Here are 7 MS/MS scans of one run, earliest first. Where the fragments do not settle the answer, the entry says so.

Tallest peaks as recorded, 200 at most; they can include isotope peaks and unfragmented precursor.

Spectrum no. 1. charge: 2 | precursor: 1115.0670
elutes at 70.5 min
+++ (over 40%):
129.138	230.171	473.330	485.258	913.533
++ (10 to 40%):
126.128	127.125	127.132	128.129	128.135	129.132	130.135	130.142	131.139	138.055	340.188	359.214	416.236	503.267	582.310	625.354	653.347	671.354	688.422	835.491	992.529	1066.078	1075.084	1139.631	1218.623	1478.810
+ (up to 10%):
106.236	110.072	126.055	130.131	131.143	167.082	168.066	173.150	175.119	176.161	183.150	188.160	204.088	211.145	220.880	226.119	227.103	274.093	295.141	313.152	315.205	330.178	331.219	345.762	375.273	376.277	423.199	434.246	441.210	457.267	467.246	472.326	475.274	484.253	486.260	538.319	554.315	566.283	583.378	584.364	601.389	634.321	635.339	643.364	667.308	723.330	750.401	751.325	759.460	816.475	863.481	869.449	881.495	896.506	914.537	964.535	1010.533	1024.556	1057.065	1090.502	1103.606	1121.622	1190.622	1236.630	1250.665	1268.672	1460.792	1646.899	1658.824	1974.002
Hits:
  [TMT6plex]-EGS[Phospho]PAPLEPEPGASQPK[TMT6plex]: high, 99%
Modified residues: a TMT 6/10/11-plex tag on the N-terminus, phosphorylation on S3 and a TMT 6/10/11-plex tag on K17; Elemental formula: C89[13C]8H156N21[15N]2O34P; Taxon: Mus musculus
Interpreted peaks:
- reporter ion, 126.128
- reporter ion, 127.125
- reporter ion, 127.132
- reporter ion, 128.129
- reporter ion, 128.135
- reporter ion, 129.132
- reporter ion, 129.138
- reporter ion, 130.131
- reporter ion, 130.135
- reporter ion, 130.142
- reporter ion, 131.139
- reporter ion, 131.143
- internal PL-CO, 183.150
- internal PL, 211.145
- internal QP, 226.119
- internal EP, 227.103
- intact tag, 230.171
- internal SQP-H2O, 295.141
- internal SQP, 313.152
- a1, 331.219
- internal PLE, 340.188
- b1, 359.214
- y1, 376.277
- b2, 416.236
- internal PGASQ, 441.210
- y2, 473.330
- b3-H3PO4, 485.258
- b3-H3PO4 13C, 486.260
- internal PLEPE, 566.283
- b4-H3PO4, 582.310
- y3-H2O, 583.378
- y3-NH3, 584.364
- y3, 601.389
- b5-H3PO4, 653.347
- y4, 688.422
- a5, 723.330
- b6-H3PO4, 750.401
- b5, 751.325
- y5, 759.460
- y6, 816.475
- b7-H3PO4, 863.481
- y7-NH3, 896.506
- y7, 913.533
- y7 13C, 914.537
- b8-H3PO4, 992.529
- y8-H2O, 1024.556
- prec-H3PO4++, 1066.078
- b8, 1090.502
- y9-H2O, 1121.622
- y9, 1139.631
- b10-H3PO4, 1218.623
- y10-H2O, 1250.665
- y10, 1268.672
- y12-H2O, 1460.792
- y12, 1478.810
- y14, 1646.899
- b15-H3PO4, 1658.824

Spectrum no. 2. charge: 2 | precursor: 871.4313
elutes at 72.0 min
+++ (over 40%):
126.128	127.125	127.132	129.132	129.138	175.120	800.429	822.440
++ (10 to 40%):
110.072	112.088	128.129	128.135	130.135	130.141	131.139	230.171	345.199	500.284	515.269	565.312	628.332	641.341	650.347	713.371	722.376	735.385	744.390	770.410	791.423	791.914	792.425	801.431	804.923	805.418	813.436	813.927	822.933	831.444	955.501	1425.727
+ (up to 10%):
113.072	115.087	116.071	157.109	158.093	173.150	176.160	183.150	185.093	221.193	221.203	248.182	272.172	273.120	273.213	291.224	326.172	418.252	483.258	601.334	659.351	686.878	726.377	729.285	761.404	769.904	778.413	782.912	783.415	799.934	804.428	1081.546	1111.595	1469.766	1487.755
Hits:
  [TMT6plex]-DTS[Phospho]PARGFTPLDR: fairly high, 90%
  [TMT6plex]-DT[Phospho]SPARGFTPLDR: very low, 5%
Too few site-determining ions to place the modification firmly.
Modified residues: a TMT 6/10/11-plex tag on the N-terminus and phosphorylation on S3; Elemental formula: C69[13C]4H118N20[15N]O26P; Taxon: Mus musculus
Interpreted peaks for the leading candidate:
- imm. R-NH3, 112.088
- reporter ion, 126.128
- reporter ion, 127.125
- reporter ion, 127.132
- reporter ion, 128.129
- reporter ion, 128.135
- reporter ion, 129.132
- reporter ion, 129.138
- reporter ion, 130.135
- reporter ion, 130.141
- reporter ion, 131.139
- y1-H2O, 157.109
- y1-NH3, 158.093
- y1, 175.120
- intact tag, 230.171
- y2-NH3, 273.120
- internal PLD, 326.172
- b1, 345.199
- a2, 418.252
- y4-NH3, 483.258
- y4, 500.284
- b3-H3PO4, 515.269
- y10++, 565.312
- y5, 601.334
- y12-H3PO4++, 650.347
- b12-H3PO4++, 735.385
- y7, 805.418
- prec-H3PO4++, 822.440
- y10-H2O, 1111.595
- b12-H3PO4, 1469.766

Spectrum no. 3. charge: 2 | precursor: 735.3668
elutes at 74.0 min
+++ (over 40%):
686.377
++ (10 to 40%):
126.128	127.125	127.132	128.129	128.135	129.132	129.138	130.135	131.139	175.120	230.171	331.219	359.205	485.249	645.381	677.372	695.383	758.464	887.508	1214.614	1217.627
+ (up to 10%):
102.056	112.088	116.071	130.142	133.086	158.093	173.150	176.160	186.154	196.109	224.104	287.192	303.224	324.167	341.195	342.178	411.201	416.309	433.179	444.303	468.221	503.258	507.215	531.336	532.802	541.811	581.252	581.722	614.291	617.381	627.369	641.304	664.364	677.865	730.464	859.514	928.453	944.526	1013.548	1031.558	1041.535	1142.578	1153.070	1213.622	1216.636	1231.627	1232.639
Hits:
  [TMT6plex]-TISNLEGS[Phospho]PSR: high, 98%
Modified residues: a TMT 6/10/11-plex tag on the N-terminus and phosphorylation on S8; Elemental formula: C55[13C]4H102N16[15N]O24P; Taxon: Mus musculus
Interpreted peaks:
- imm. E, 102.056
- imm. R-NH3, 112.088
- reporter ion, 126.128
- reporter ion, 127.125
- reporter ion, 127.132
- reporter ion, 128.129
- reporter ion, 128.135
- reporter ion, 129.132
- reporter ion, 129.138
- reporter ion, 130.135
- reporter ion, 130.142
- reporter ion, 131.139
- y1-NH3, 158.093
- y1, 175.120
- intact tag, 230.171
- a1, 303.224
- b1, 331.219
- y3-H2O, 341.195
- y3-NH3, 342.178
- y3, 359.205
- a2, 416.309
- b2, 444.303
- y5-H3PO4, 485.249
- b3, 531.336
- y6-H3PO4, 614.291
- a4, 617.381
- b4-H2O, 627.369
- b4, 645.381
- prec-H3PO4++, 686.377
- a5, 730.464
- b5, 758.464
- a6, 859.514
- b6, 887.508
- y9-H3PO4, 928.453
- b7, 944.526
- b8-H3PO4, 1013.548
- y10-H3PO4, 1041.535

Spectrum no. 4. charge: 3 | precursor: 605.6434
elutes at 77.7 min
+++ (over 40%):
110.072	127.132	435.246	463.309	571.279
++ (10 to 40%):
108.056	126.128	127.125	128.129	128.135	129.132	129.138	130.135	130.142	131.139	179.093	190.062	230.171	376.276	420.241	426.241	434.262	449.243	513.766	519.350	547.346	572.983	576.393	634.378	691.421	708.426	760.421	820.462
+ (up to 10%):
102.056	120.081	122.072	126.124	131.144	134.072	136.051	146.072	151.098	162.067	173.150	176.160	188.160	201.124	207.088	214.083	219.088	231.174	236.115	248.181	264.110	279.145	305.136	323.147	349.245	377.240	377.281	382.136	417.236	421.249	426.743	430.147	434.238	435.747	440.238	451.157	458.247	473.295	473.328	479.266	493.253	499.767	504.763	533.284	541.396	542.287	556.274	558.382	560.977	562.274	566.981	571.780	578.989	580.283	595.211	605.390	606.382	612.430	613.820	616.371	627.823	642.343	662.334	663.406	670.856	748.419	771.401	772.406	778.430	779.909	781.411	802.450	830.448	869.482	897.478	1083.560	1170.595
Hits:
  [TMT6plex]-FGISGS[Phospho]HEDLSK[TMT6plex]: high, 98%
Modified residues: a TMT 6/10/11-plex tag on the N-terminus, phosphorylation on S6 and a TMT 6/10/11-plex tag on K12; Elemental formula: C71[13C]8H126N17[15N]2O27P; Taxon: Mus musculus
Interpreted peaks:
- imm. E, 102.056
- imm. H, 110.072
- imm. F, 120.081
- reporter ion, 126.124
- reporter ion, 126.128
- reporter ion, 127.125
- reporter ion, 127.132
- reporter ion, 128.129
- reporter ion, 128.135
- reporter ion, 129.132
- reporter ion, 129.138
- reporter ion, 130.135
- reporter ion, 130.142
- reporter ion, 131.139
- reporter ion, 131.144
- internal IS, 201.124
- intact tag, 230.171
- intact tag 13C, 231.174
- a1, 349.245
- y1, 376.276
- b1, 377.240
- y1 13C, 377.281
- internal HED, 382.136
- b2, 434.262
- b7-H3PO4++, 449.243
- y2, 463.309
- y6++, 479.266
- b8-H3PO4++, 513.766
- a3, 519.350
- y8-H3PO4++, 542.287
- b3, 547.346
- y3-H2O, 558.382
- b9-H3PO4++, 571.279
- b9-H3PO4++ 13C, 571.780
- prec-H3PO4+++, 572.983
- y3, 576.393
- a4, 606.382
- b4-H2O, 616.371
- b10-H3PO4++, 627.823
- b4, 634.378
- y10-H3PO4++, 642.343
- y11-H3PO4++, 670.856
- y4, 691.421
- b6-H3PO4, 760.421
- y5-H2O, 802.450
- y5, 820.462
- b7-H3PO4, 897.478
- y8-H3PO4, 1083.560
- y9-H3PO4, 1170.595

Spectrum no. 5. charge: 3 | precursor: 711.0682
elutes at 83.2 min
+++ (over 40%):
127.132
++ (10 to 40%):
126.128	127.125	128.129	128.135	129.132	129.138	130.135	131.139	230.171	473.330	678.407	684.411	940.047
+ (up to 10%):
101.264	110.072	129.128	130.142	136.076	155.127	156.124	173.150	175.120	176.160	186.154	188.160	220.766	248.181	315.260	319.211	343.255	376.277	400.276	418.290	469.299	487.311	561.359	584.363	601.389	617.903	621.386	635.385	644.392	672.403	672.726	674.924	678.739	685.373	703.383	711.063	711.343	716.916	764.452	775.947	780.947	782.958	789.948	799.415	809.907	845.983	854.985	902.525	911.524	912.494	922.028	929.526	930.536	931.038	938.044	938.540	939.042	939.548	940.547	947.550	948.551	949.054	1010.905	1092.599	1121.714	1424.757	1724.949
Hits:
  [TMT6plex]-IGS[Phospho]TDNIK[TMT6plex]YQPK[TMT6plex]: medium, 70%
  [TMT6plex]-IGST[Phospho]DNIK[TMT6plex]YQPK[TMT6plex]: very low, 30%
Too few site-determining ions to place the modification firmly.
Taxon: Mus musculus
Interpreted peaks for the leading candidate:
- reporter ion, 126.128
- reporter ion, 127.125
- reporter ion, 127.132
- reporter ion, 128.129
- reporter ion, 128.135
- reporter ion, 129.128
- reporter ion, 129.132
- reporter ion, 129.138
- reporter ion, 130.135
- reporter ion, 130.142
- reporter ion, 131.139
- imm. Y, 136.076
- intact tag, 230.171
- a1, 315.260
- b1, 343.255
- y1, 376.277
- b2, 400.276
- b3-H3PO4, 469.299
- y2, 473.330
- y5++, 561.359
- y3-NH3, 584.363
- y3, 601.389
- y6++, 617.903
- b8-H3PO4++, 635.385
- y7++, 674.924
- prec-H3PO4+++, 678.407
- prec-H3PO4+++ 13C, 678.739
- b5-H3PO4, 685.373
- prec+++, 711.063
- b9-H3PO4++, 716.916
- y4, 764.452
- b10-H3PO4++, 780.947
- y9++, 782.958
- b6-H3PO4, 799.415
- y11-H3PO4++, 845.983
- b7-H3PO4, 912.494
- y5, 1121.714

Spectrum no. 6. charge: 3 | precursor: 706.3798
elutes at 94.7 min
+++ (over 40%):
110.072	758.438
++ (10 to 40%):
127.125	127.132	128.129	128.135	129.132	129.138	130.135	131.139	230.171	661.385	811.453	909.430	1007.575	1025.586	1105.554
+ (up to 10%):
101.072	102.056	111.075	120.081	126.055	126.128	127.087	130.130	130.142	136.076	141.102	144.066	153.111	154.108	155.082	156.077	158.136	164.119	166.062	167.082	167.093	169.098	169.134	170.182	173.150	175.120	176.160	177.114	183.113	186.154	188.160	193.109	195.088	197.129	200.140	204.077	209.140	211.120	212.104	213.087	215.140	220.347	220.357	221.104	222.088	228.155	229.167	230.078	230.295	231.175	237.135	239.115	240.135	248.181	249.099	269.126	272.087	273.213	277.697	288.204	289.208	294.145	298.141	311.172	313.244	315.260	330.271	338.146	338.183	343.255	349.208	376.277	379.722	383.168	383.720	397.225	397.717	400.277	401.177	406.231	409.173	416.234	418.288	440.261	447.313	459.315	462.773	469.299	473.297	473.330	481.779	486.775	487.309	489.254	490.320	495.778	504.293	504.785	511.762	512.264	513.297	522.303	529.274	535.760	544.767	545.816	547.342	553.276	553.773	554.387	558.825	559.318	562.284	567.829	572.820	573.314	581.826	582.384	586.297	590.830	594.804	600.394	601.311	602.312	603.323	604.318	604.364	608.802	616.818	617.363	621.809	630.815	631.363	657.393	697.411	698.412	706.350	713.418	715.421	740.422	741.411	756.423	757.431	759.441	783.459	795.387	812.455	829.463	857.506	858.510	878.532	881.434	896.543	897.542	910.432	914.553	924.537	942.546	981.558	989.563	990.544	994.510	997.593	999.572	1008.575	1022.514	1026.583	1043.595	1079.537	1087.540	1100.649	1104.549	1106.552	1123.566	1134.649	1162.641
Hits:
  [TMT6plex]-IGS[Phospho]LDNITHVPGGGNK[TMT6plex]: high, 99%
Modified residues: a TMT 6/10/11-plex tag on the N-terminus, phosphorylation on S3 and a TMT 6/10/11-plex tag on K16; Elemental formula: C83[13C]8H152N23[15N]2O30P; Taxon: Mus musculus
Interpreted peaks:
- imm. H, 110.072
- imm. H 13C, 111.075
- reporter ion, 126.128
- internal PG-CO, 127.087
- reporter ion, 127.125
- reporter ion, 127.132
- reporter ion, 128.129
- reporter ion, 128.135
- reporter ion, 129.132
- reporter ion, 129.138
- reporter ion, 130.130
- reporter ion, 130.135
- reporter ion, 130.142
- reporter ion, 131.139
- internal PG, 155.082
- internal VP-CO, 169.134
- internal VP, 197.129
- internal HV-CO, 209.140
- internal TH-CO, 211.120
- internal PGG, 212.104
- internal IT, 215.140
- internal TH-H2O, 221.104
- internal DN, 230.078
- intact tag, 230.171
- intact tag 13C, 231.175
- internal HV, 237.135
- internal TH, 239.115
- internal PGGG, 269.126
- internal VPGG, 311.172
- a1, 315.260
- internal THV, 338.183
- b1, 343.255
- y1, 376.277
- y6++, 379.722
- internal PGGGN, 383.168
- b2, 400.277
- b3-H3PO4, 469.299
- y2-NH3, 473.297
- y2, 490.320
- y3, 547.342
- b9-H3PO4++, 581.826
- b4-H3PO4, 582.384
- y4, 604.364
- b9-H2O++, 621.809
- b9++, 630.815
- b10-H3PO4++, 631.363
- y5, 661.385
- b5-H3PO4, 697.411
- b5-H3PO4 13C, 698.412
- y6-NH3, 741.411
- y6, 758.438
- y6 13C, 759.441
- b5, 795.387
- b6-H3PO4, 811.453
- b6-H3PO4 13C, 812.455
- y7, 857.506
- y7 13C, 858.510
- a6, 881.434
- b6, 909.430
- b6 13C, 910.432
- b7-H3PO4, 924.537
- b7, 1022.514
- b8-H3PO4, 1025.586
- b8-H3PO4 13C, 1026.583
- b8-H2O, 1105.554
- b8-H2O 13C, 1106.552
- b8, 1123.566
- b9-H3PO4, 1162.641

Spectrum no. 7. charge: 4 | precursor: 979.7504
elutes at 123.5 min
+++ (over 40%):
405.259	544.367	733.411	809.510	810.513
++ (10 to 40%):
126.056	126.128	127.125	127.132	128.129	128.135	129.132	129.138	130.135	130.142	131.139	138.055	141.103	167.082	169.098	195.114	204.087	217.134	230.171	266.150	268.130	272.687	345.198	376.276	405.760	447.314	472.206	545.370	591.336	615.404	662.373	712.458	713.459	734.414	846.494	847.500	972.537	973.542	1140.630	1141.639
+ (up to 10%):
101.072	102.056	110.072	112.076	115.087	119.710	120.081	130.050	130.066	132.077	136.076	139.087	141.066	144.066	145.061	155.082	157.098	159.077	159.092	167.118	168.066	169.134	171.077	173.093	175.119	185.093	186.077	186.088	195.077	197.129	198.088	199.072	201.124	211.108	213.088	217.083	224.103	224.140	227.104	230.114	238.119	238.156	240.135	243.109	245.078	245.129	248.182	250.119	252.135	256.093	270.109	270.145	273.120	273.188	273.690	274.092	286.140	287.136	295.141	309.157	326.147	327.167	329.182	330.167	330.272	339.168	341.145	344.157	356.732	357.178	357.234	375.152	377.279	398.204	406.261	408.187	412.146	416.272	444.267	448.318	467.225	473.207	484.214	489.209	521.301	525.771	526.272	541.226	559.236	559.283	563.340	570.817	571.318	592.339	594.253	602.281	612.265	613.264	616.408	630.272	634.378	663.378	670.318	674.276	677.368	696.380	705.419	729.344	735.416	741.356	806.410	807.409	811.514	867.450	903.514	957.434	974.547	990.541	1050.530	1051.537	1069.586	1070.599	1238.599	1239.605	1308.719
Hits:
  [TMT6plex]-DVFAALGS[Phospho]PAPATGASGQASELAPSTADSAVPPAPAK[TMT6plex]: fairly high, 90%
Modified residues: a TMT 6/10/11-plex tag on the N-terminus, phosphorylation on S8 and a TMT 6/10/11-plex tag on K37; Elemental formula: C163[13C]8H274N41[15N]2O59P; Taxon: Mus musculus
Interpreted peaks:
- imm. Q, 101.072
- imm. E, 102.056
- imm. F, 120.081
- reporter ion, 126.128
- reporter ion, 127.125
- reporter ion, 127.132
- reporter ion, 128.129
- reporter ion, 128.135
- reporter ion, 129.132
- reporter ion, 129.138
- reporter ion, 130.135
- reporter ion, 130.142
- reporter ion, 131.139
- internal TG-H2O, 141.066
- internal PA-CO, 141.103
- internal SG, 145.061
- internal AT-H2O, 155.082
- internal PS-CO, 157.098
- internal TG, 159.077
- internal PS-H2O, 167.082
- internal PP-CO, 167.118
- internal PA, 169.098
- internal VP-CO, 169.134
- internal AT, 173.093
- internal PS, 185.093
- internal GQ, 186.088
- internal PP, 195.114
- internal VP, 197.129
- internal SE-H2O, 199.072
- internal SE, 217.083
- internal ATG, 230.114
- intact tag, 230.171
- internal APA, 240.135
- internal PAT-H2O, 252.135
- internal PAP, 266.150
- internal PST-H2O, 268.130
- internal PAT, 270.145
- y3++, 272.687
- internal SGQ, 273.120
- y3++ 13C, 273.188
- y3++ 13C2, 273.690
- internal PST, 286.140
- internal QAS, 287.136
- internal PATG, 327.167
- internal SEL, 330.167
- internal ASGQ, 344.157
- b1, 345.198
- y5++, 356.732
- internal APST, 357.178
- y5++ 13C, 357.234
- internal STAD, 375.152
- y1, 376.276
- y1 13C, 377.279
- internal PATGA, 398.204
- y6++, 405.259
- y6++ 13C, 405.760
- y6++ 13C2, 406.261
- a2, 416.272
- b2, 444.267
- y2, 447.314
- y2 13C, 448.318
- internal PSTAD, 472.206
- internal PSTAD 13C, 473.207
- y3, 544.367
- y3 13C, 545.370
- internal PSTADS, 559.236
- a3, 563.340
- b3, 591.336
- b3 13C, 592.339
- y4, 615.404
- y4 13C, 616.408
- a4, 634.378
- b4, 662.373
- b4 13C, 663.378
- a5, 705.419
- y5, 712.458
- y5 13C, 713.459
- b5, 733.411
- b5 13C, 734.414
- b5 13C2, 735.416
- y6, 809.510
- y6 13C, 810.513
- y6 13C2, 811.514
- b6, 846.494
- b6 13C, 847.500
- b7, 903.514
- b8-H3PO4, 972.537
- b8-H3PO4 13C, 973.542
- b8-H3PO4 13C2, 974.547
- b9-H3PO4, 1069.586
- b10-H3PO4, 1140.630
- b10-H3PO4 13C, 1141.639
- b10, 1238.599
- b12-H3PO4, 1308.719

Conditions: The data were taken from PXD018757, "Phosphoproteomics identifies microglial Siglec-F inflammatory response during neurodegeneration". Taxonomy: Mus musculus. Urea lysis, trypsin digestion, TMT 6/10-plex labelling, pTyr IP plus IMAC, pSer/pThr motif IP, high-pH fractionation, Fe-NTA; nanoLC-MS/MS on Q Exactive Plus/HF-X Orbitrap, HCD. Recorded for this sample: method: TMT labelled, phosphopeptide enrichment, LC-MS/MS. Digestion of the proteins employed trypsin. Fragmentation was done with HCD.